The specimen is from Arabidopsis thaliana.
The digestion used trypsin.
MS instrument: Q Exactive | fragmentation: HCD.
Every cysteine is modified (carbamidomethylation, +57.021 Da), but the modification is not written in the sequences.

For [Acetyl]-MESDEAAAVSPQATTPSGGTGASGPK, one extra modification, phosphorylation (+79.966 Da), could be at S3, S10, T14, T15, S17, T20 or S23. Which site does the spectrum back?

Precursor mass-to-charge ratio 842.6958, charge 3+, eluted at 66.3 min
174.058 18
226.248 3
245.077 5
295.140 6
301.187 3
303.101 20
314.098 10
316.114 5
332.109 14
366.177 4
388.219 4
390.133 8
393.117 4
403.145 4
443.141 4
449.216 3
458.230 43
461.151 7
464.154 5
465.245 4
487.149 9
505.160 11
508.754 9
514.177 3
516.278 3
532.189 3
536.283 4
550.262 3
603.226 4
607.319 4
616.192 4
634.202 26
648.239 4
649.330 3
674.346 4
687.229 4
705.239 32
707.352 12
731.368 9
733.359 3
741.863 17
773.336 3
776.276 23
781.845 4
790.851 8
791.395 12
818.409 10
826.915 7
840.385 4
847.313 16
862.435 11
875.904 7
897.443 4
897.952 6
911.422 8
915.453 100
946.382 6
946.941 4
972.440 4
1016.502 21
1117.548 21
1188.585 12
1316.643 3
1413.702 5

The modification is on S10: [Acetyl]-MESDEAAAVS[Phospho]PQATTPSGGTGASGPK. y16++ at 707.352, y13 at 1117.548 and y14 at 1188.585 can be explained by S10 but not by T14. The observation of y12 at 1016.502, y13 at 1117.548 and y14 at 1188.585 is consistent with S10 and inconsistent with T15. On the basis of b5 at 634.202, b6 at 705.239 and b7 at 776.276, the site that fits is S10, not S3.

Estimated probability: 0.99
Identified fragments: {"301.187": "y3", "388.219": "y4", "516.278": "y6", "674.346": "y8", "731.368": "y9", "915.453": "y11", "458.230": "y11++", "1016.502": "y12", "508.754": "y12++", "1117.548": "y13", "1188.585": "y14", "1316.643": "y15", "1413.702": "y16", "707.352": "y16++", "790.851": "y17++", "840.385": "y18++", "875.904": "y19++", "911.422": "y20++", "946.941": "y21++", "174.058": "b1", "303.101": "b2", "390.133": "b3", "505.160": "b4", "634.202": "b5", "705.239": "b6", "776.276": "b7", "847.313": "b8", "946.382": "b9", "897.443": "y11-H2O", "741.863": "y17-H3PO4++", "781.845": "y17-H2O++", "791.395": "y18-H3PO4++", "826.915": "y19-H3PO4++", "862.435": "y20-H3PO4++", "897.952": "y21-H3PO4++", "487.149": "b4-H2O", "616.192": "b5-H2O", "687.229": "b6-H2O", "245.077": "int. DE", "314.098": "int. ESD-H2O", "316.114": "int. DEA", "332.109": "int. ESD", "393.117": "int. S[Phospho]PQ", "403.145": "int. SDEA", "461.151": "int. ESDE", "464.154": "int. S[Phospho]PQA"}